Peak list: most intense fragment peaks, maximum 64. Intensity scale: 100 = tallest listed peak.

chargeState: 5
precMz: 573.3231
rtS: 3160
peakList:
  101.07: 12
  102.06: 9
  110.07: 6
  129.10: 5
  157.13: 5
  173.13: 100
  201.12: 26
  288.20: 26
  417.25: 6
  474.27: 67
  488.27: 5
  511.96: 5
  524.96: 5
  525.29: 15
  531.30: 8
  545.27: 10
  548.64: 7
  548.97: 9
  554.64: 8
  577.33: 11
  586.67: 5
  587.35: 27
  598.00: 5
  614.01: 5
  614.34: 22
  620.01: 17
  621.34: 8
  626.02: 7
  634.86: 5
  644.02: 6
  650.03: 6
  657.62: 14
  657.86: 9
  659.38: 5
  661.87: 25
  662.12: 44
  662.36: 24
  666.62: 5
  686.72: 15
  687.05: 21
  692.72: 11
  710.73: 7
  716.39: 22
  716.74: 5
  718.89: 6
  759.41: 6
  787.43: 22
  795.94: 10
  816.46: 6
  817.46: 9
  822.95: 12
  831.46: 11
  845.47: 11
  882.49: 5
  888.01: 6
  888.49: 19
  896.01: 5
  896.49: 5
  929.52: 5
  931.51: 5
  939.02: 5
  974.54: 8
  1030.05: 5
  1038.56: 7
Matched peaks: imm(Q) 101.07, imm(E) 102.06, imm(H) 110.07, a2+ 173.13, b2+ 201.12, y2+ 288.20, y3+ 417.25, y4+ 474.27, y5+ 587.35, b17+++ 621.34, b19+++ 692.72, y6+ 716.39, b21+++ 759.41, y7+ 787.43, y22+++ 816.46, y23+++ 845.47, y16++ 882.49, y8+ 888.49, b17++ 931.51, b19-NH3++ 1030.05
Match: TVQSALTIREADRIVHALTAELGELR (near certain)
PTMs: none
Formula: C123H212N38O40
Explained intensity: 48%
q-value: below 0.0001
Taxon: Akkermansia muciniphila
Precursor neutral mass: 2861.579 Da
Stretches of unproven order: T1-V2, A5-E10, A11-A17, L25-R26

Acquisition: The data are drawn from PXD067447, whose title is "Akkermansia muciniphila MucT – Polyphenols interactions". Organism of origin: Akkermansia muciniphila ATCC BAA-835. Recorded for this sample: strain: MucT (ATCC BAA-835); material: cells; medium: basal medium; treatment: vehicle control; time: 12 h. Cleaved with trypsin. Instrument used: Orbitrap Exploris 480. Fragmentation used: HCD.